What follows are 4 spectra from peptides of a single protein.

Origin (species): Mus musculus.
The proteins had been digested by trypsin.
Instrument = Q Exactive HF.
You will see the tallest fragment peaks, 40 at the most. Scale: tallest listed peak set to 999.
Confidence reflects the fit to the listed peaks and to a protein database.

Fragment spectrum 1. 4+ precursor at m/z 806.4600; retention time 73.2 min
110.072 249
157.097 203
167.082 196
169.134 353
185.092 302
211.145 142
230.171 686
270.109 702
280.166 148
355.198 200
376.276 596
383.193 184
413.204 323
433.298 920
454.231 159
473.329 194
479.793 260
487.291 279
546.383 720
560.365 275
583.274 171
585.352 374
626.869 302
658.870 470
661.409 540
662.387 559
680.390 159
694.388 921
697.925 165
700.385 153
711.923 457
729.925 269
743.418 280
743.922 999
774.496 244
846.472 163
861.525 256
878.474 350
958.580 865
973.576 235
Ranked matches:
1. [+229.1629]-EQK[+229.1629]EPVM[+15.9949]AVPGDLAEPVPSLDLGK[+229.1629] (99%)
Fragment matches:
y1 376.276
y2 433.298
y3 546.383
y4 661.409
y5 774.496
y6 861.525
y7 958.580
y7 2+ 479.793
b4 973.576
b4 2+ 487.291
b6 2+ 585.352
b7 2+ 658.870
b8 2+ 694.388
b9 2+ 743.922
b12 2+ 878.474
int. PS-CO 157.097
int. PS-H2O 167.082
int. PS 185.092
int. PGD 270.109
int. PGDL 383.193
int. PSLD 413.204
int. PGDLA 454.231
int. PGDLAE 583.274
cleaved tag 230.171

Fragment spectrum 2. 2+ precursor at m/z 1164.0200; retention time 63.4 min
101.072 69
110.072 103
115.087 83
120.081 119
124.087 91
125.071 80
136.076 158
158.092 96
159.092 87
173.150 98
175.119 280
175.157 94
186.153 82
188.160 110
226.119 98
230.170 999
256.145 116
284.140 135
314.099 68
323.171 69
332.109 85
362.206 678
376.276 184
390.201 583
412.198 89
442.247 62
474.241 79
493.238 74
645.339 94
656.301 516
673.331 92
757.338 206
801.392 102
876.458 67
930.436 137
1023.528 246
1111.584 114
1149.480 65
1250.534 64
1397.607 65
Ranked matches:
1. [+229.1629]-C[+57.0215]PWQEFTSYQDYSSGSR (99%)
Fragment matches:
y1 175.119
y5 493.238
y6 656.301
y10 1149.480
y11 1250.534
y12 1397.607
b1 390.201
b3 673.331
b4 801.392
b5 930.436
y1-NH3 158.092
a1 362.206
a3 645.339
int. PW-CO 256.145
int. PW 284.140
int. PWQ 412.198
immonium Q 101.072
immonium F 120.081
immonium Y 136.076
immonium W 159.092
cleaved tag 230.170

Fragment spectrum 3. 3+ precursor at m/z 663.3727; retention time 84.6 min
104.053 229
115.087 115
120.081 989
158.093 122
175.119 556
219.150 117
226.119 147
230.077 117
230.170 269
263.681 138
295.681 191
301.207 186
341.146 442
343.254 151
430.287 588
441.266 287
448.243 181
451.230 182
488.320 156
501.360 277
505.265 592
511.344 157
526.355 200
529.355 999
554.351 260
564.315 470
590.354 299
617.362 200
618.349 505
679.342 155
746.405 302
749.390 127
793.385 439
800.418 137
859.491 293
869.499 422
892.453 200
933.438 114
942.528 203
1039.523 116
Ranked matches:
1. [+229.1629]-LSVPQDLM[+15.9949]IEELSLR (99%)
Fragment matches:
y1 175.119
y4 488.320
y5 617.362
y6 746.405
y7 859.491
b1 343.254
b2 430.287
b3 529.355
b6 869.499
y1-NH3 158.093
y8-CH4SO 942.528
b3-H2O 511.344
a3 501.360
int. PQD 341.146
immonium M 104.053
cleaved tag 230.170

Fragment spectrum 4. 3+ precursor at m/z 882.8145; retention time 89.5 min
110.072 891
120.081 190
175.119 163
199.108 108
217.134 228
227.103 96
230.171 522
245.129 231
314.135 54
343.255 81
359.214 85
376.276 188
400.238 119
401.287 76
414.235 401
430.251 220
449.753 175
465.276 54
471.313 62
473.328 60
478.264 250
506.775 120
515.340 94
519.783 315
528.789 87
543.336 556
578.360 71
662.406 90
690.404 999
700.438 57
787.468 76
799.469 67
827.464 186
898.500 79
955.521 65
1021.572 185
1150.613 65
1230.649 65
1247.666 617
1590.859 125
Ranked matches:
1. [+229.1629]-EAIFHAGTPFVPESFSGLELLR (99%)
Fragment matches:
y1 175.119
y3 401.287
y6 700.438
y7 787.468
y9 1021.572
y10 1150.613
y11 1247.666
y14 1590.859
b1 359.214
b2 430.251
b3 543.336
b4 690.404
b5 827.464
b5 2+ 414.235
b6 898.500
b6 2+ 449.753
b7 955.521
b7 2+ 478.264
b8 2+ 528.789
y11-NH3 1230.649
b8-H2O 2+ 519.783
a3 515.340
a4 662.406
a5 799.469
int. TP 199.108
int. PF-CO 217.134
int. PE 227.103
int. PF 245.129
int. PES 314.135
immonium H 110.072
immonium F 120.081
cleaved tag 230.171

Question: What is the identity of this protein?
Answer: Myozenin-3 (Myoz3, Q8R4E4).

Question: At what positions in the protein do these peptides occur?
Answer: EQKEPVMAVPGDLAEPVPSLDLGK (5-28), LSVPQDLMIEELSLR (30-44), CPWQEFTSYQDYSSGSR (160-176), EAIFHAGTPFVPESFSGLELLR (202-223).

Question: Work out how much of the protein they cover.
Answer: 32%, that is 78 of 245 residues.